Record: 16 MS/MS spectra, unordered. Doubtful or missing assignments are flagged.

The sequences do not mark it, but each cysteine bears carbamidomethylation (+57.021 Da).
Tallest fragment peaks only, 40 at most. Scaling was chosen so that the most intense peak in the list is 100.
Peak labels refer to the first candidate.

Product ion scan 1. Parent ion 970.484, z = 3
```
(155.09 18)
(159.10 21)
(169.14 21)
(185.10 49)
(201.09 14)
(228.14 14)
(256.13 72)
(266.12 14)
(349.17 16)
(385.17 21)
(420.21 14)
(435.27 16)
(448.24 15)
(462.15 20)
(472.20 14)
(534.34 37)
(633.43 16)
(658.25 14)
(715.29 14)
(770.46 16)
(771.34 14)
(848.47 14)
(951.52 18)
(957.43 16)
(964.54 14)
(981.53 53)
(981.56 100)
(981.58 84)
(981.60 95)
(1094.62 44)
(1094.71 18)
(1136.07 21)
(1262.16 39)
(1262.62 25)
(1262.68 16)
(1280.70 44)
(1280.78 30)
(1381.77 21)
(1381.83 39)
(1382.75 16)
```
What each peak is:
y3	435.27
y4	534.34
y6	770.46
y8	981.56
y11	1381.77
y13^2	848.47
y8-17	964.54
Peptide candidates: {"M[Oxidation]AAAEGPVGDGELWQTWLPNHVVFLR": 0.60}

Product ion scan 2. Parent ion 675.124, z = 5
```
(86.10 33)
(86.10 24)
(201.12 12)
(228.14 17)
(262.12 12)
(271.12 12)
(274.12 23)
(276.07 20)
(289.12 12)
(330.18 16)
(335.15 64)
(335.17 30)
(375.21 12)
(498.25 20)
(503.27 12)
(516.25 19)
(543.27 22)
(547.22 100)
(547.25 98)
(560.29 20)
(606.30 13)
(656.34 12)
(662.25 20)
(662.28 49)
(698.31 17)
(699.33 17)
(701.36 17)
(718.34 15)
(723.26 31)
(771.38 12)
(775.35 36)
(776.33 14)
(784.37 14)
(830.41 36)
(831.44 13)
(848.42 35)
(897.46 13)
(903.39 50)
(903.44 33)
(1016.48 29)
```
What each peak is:
y2	335.15
y4	547.22
y4^2	274.12
y5	662.25
y6	775.35
y7	903.39
y8	1016.48
b8	848.42
b5-18	516.25
b8-18	830.41
imm. L/I	86.10
Peptide candidates: {"ELGFSSNLLCSSCDLLGQFNLLQLDPDCR": 0.90}
Intensity explained: 42%
Bonds covered: 7 of 28
From protein: Selenoprotein F (SELENOF, O60613)

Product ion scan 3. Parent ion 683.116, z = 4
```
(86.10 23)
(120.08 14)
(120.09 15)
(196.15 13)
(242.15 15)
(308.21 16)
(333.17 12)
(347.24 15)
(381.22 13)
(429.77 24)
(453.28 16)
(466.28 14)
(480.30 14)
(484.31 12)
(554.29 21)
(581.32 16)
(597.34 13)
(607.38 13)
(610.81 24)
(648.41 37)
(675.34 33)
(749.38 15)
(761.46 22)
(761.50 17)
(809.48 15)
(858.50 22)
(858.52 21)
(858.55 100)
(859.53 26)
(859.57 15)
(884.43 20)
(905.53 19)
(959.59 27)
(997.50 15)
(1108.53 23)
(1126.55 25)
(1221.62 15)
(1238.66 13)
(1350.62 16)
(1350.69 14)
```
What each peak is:
y7	761.46
y8	858.52
y8^2	429.77
y9	959.59
y9^2	480.30
b2	242.15
b9-17	1108.53
b10-17	1221.62
b10-18^2	610.81
b11-18^2	675.34
b20-18^2	1126.55
imm. L/I	86.10
imm. F	120.08
Peptide candidates: {"QILDWHFANLEFANATPLSTLSLK": 0.60}

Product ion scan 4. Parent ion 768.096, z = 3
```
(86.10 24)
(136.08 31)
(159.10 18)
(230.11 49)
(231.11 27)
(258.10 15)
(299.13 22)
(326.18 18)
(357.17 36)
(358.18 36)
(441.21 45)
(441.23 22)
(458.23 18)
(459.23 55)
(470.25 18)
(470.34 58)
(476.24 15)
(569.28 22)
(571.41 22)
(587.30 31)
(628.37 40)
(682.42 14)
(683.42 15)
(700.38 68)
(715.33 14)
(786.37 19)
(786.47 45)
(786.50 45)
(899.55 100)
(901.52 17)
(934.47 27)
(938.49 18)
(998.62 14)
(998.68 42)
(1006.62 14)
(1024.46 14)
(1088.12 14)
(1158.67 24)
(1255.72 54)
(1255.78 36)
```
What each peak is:
y4	470.34
y7	786.47
y8	899.55
y9	998.62
y10	1158.67
y11	1255.72
y11^2	628.37
b3	358.18
b4	459.23
b5	587.30
b6	700.38
b8	934.47
y6-17	682.42
b4-18	441.21
b5-18	569.28
a2	231.11
internal-LPCV	470.25
imm. L/I	86.10
imm. Y	136.08
Peptide candidates: {"[Gln->pyro-Glu]-QFVTQLYALPCVLSQTPLLK": 0.90}
Intensity explained: 60%
Bonds covered: 11 of 19
From protein: Lysine-specific demethylase 5B (KDM5B, Q9UGL1)

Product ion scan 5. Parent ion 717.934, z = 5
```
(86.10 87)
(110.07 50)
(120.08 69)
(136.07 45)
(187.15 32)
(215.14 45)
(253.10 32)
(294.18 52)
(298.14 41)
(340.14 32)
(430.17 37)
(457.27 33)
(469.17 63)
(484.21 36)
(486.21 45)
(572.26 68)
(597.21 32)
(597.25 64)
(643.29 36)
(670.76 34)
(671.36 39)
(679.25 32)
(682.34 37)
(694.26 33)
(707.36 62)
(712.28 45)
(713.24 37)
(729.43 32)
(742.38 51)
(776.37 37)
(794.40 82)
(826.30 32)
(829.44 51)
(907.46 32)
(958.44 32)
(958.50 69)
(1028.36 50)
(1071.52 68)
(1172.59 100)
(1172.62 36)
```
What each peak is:
y2	294.18
y4	572.26
y6	742.38
y8	958.44
y9	1071.52
y10	1172.59
b4	469.17
b7	826.30
b9	1028.36
b12^2	679.25
b6-18	694.26
internal-TI	215.14
imm. L/I	86.10
imm. H	110.07
imm. Y	136.07
Peptide candidates: {"HDSEQDNSDNNTIFVQGLGENVTIESVADYFK": 0.90}
Intensity explained: 43%
Bonds covered: 10 of 31
From protein: RNA-binding protein FUS (FUS, P35637)

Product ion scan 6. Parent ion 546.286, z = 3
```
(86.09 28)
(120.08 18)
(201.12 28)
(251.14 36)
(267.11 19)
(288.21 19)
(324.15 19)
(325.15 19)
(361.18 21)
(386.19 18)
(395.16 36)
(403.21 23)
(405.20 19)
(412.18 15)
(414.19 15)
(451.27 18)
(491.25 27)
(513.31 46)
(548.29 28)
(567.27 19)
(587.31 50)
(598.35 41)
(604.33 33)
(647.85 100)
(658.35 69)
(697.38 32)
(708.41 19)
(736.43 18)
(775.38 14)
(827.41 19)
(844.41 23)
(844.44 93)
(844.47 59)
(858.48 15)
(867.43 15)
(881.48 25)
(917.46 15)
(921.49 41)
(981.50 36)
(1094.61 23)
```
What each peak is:
y3	403.21
y7	844.44
y8	981.50
y8^2	491.25
y10^2	604.33
y11^2	647.85
y12^2	697.38
y7-17	827.41
b3-18	325.15
b4-18	412.18
internal-SLLH	451.27
imm. L/I	86.09
Peptide candidates: {"ENVSLLHWAAINNR": 0.90}
Intensity explained: 37%
Bonds covered: 6 of 13
From protein: Palmitoyltransferase ZDHHC13 (ZDHHC13, Q8IUH4)

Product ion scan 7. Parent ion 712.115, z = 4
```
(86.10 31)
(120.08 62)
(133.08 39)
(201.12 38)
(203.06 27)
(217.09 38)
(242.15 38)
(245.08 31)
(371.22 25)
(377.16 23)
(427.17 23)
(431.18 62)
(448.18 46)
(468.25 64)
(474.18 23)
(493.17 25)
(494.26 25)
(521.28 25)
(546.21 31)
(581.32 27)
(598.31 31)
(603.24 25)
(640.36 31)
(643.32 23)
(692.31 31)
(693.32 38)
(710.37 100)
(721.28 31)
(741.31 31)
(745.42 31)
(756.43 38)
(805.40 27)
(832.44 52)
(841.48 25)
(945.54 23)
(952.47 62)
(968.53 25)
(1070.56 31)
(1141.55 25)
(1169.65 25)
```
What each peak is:
y6	745.42
y7	832.44
y8	945.54
b7	756.43
b10	1070.56
b11	1169.65
b4-17	468.25
imm. L/I	86.10
Peptide candidates: {"KLENTGIEANVLCLESEISENILEK": 0.60}

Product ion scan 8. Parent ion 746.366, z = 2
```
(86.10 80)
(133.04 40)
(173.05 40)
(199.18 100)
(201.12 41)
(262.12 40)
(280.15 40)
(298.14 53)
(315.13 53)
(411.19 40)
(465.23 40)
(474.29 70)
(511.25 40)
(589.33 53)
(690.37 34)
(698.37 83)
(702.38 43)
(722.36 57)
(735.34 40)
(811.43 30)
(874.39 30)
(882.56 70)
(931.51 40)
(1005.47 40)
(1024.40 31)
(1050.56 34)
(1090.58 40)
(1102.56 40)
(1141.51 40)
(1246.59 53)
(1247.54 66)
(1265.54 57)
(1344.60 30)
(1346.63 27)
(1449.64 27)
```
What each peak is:
y8	931.51
b2	173.05
b9	874.39
b12	1246.59
imm. L/I	86.10
Peptide candidates: {"GDMVSAEIASREAR": 0.90}
Intensity explained: 15%
Bonds covered: 4 of 13
From protein: Proline-rich transmembrane protein 1 (PRRT1, Q99946)

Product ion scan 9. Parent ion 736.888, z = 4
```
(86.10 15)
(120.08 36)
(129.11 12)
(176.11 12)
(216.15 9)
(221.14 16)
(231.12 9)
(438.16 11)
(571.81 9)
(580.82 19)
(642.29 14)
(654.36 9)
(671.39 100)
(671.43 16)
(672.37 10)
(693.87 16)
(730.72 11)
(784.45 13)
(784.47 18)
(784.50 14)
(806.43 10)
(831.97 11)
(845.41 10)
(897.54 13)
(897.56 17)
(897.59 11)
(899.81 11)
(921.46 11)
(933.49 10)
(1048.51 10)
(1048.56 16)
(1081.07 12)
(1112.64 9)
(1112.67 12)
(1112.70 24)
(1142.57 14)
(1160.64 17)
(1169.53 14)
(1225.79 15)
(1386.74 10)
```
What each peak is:
y6	671.39
y7	784.47
y8	897.56
y10	1112.67
y14^2	831.97
b9	1169.53
y6-17	654.36
Peptide candidates: {"FTENTRFCLICNYLSKIIPALQSR": 0.90}
Intensity explained: 29%
Bonds covered: 6 of 23
From protein: Replication factor C subunit 5 (RFC5, P40937)

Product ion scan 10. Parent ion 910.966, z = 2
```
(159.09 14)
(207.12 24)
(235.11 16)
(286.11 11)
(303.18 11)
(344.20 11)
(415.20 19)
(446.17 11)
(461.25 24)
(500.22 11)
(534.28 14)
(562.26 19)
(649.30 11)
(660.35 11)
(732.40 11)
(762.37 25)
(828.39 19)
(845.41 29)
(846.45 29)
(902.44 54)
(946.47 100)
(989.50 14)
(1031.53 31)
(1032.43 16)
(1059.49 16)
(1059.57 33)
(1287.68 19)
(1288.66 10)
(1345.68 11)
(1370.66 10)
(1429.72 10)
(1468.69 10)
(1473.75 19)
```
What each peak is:
y4	461.25
y8	845.41
y9	946.47
y10	1059.57
y12	1287.68
y13	1473.75
b2	235.11
b4	534.28
b5	649.30
b6	762.37
y8-17	828.39
a2	207.12
precursor-17^2	902.44
internal-IWD	415.20
imm. W	159.09
Peptide candidates: {"SFIWDLITPTADGQTR": 0.99}
Intensity explained: 63%
Bonds covered: 8 of 15
From protein: Chromodomain-helicase-DNA-binding protein 7 (CHD7, Q9P2D1)

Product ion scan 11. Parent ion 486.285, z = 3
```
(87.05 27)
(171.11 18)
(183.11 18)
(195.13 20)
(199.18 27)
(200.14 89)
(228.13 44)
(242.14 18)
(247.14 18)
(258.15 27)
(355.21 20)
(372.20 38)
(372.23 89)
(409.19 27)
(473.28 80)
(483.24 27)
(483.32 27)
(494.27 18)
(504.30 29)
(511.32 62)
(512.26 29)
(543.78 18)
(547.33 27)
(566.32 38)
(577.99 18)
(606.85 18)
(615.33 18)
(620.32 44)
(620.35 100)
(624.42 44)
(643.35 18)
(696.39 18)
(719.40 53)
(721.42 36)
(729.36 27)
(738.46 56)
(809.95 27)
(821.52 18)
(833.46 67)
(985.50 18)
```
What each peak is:
y3	372.23
y4	473.28
y5	620.35
y6	719.40
y7	833.46
b2	228.13
b5	511.32
b6	624.42
b7	738.46
y2-17	258.15
y3-17	355.21
y11-17^2	606.85
b7-17	721.42
a2	200.14
Peptide candidates: {"NIIGLLNVFTPQK": 0.99}
Intensity explained: 56%
Bonds covered: 7 of 12
From protein: Mitogen-activated protein kinase 8 (MAPK8, P45983)

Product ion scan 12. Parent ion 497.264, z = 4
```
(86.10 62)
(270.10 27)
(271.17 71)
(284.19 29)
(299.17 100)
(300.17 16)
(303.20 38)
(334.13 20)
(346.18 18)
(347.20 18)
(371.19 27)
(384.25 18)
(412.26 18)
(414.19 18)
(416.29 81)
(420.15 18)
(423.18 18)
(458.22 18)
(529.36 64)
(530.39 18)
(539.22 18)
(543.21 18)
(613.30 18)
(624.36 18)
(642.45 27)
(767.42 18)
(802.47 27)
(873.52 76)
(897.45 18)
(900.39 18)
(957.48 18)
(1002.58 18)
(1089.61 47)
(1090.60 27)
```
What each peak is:
y3	303.20
y4	416.29
y5	529.36
y6	642.45
y7	802.47
y8	873.52
y9	1002.58
y10	1089.61
b4	299.17
b5	412.26
b9	897.45
a4	271.17
imm. L/I	86.10
Peptide candidates: {"AGGILQEDISEACLILGVK": 0.99}
Intensity explained: 61%
Bonds covered: 10 of 18
From protein: Alpha-aminoadipic semialdehyde synthase, mitochondrial (AASS, Q9UDR5)

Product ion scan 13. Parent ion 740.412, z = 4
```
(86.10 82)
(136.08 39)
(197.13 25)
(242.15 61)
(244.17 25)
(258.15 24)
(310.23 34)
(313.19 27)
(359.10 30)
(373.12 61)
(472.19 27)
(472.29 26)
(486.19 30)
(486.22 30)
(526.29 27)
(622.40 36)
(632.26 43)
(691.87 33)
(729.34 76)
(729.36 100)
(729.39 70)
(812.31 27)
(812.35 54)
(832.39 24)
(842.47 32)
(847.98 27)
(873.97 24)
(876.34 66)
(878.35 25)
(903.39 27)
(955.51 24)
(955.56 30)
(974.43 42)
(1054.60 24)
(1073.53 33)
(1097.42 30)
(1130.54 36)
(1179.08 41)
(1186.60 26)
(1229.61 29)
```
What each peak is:
y6	729.36
y9	1054.60
b2	242.15
b3	313.19
b6	622.40
internal-PCD	373.12
imm. L/I	86.10
Peptide candidates: {"LQAPVLVAAPHSTFFDPIVLLPCDLPK": 0.60}

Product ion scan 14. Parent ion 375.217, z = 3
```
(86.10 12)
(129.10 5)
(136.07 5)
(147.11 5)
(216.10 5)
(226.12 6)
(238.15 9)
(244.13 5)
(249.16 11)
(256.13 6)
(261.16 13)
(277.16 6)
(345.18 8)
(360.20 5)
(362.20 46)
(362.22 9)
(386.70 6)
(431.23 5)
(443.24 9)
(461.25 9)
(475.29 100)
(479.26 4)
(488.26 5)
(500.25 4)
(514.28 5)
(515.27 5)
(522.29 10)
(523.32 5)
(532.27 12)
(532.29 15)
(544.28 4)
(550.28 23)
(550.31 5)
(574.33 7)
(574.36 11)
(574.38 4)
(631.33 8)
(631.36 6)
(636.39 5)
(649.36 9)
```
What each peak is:
y1	147.11
y2	261.16
y3	362.20
y4	475.29
y4^2	238.15
y5	574.36
b2	277.16
b4	479.26
b5	550.28
b6	649.36
y1-18	129.10
y2-17	244.13
y3-17	345.18
b3-18	360.20
b4-18	461.25
b5-18	532.27
b6-18	631.36
a2	249.16
internal-TN	216.10
imm. L/I	86.10
imm. Y	136.07
Peptide candidates: {"YLTTAVITNK": 0.99}
Intensity explained: 72%
Bonds covered: 7 of 9
From protein: Eukaryotic translation initiation factor 3 subunit E (EIF3E, P60228)

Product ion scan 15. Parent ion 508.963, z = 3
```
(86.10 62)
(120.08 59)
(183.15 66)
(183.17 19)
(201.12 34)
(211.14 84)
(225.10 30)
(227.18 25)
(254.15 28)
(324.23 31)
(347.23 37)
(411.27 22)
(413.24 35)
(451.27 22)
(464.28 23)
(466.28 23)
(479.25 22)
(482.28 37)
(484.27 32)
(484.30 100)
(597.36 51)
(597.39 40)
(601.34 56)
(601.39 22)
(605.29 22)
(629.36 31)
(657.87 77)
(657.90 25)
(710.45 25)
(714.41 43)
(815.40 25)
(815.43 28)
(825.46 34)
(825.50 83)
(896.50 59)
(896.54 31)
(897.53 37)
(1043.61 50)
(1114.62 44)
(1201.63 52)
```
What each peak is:
y3	347.23
y4	484.30
y5	597.36
y6	710.45
y7^2	413.24
y8	896.50
y9	1043.61
y10	1114.62
y11^2	601.34
y12^2	657.87
y13^2	714.41
b2	211.14
b3	324.23
b4	411.27
b6	629.36
b8	815.43
y4-18	466.28
b5-18	464.28
a2	183.15
internal-LS	201.12
internal-HS	225.10
internal-LL	227.18
internal-IIHS	451.27
imm. L/I	86.10
imm. F	120.08
Peptide candidates: {"PLLSAFADIIHSLK": 0.90}
Intensity explained: 69%
Bonds covered: 11 of 13

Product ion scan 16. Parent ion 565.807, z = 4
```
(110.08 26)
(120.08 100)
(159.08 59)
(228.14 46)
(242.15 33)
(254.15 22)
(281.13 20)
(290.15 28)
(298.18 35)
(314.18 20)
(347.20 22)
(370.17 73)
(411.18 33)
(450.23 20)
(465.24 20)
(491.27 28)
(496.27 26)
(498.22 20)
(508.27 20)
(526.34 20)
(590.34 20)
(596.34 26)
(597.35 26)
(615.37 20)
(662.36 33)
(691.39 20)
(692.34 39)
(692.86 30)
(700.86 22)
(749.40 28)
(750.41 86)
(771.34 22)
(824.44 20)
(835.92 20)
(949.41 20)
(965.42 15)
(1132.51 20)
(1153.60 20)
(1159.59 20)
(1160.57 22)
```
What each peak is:
y6	662.36
y7	749.40
y10	1159.59
y12^2	700.86
y13^2	750.41
y9-18^2	491.27
y12-17^2	692.34
b7-18	596.34
internal-GAL	242.15
internal-LCH	411.18
Peptide candidates: {"TGALLSAFVQLCHISTTLAEK": 0.90}
Intensity explained: 29%
Bonds covered: 5 of 20
From protein: Transformation/transcription domain-associated protein (TRRAP, Q9Y4A5)

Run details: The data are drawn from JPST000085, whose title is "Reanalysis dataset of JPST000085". Taxonomy: Homo sapiens. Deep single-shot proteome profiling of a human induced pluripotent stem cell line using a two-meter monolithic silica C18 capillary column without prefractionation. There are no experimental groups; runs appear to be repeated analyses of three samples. Protein cleavage by trypsin. MS/MS acquired on TripleTOF 5600.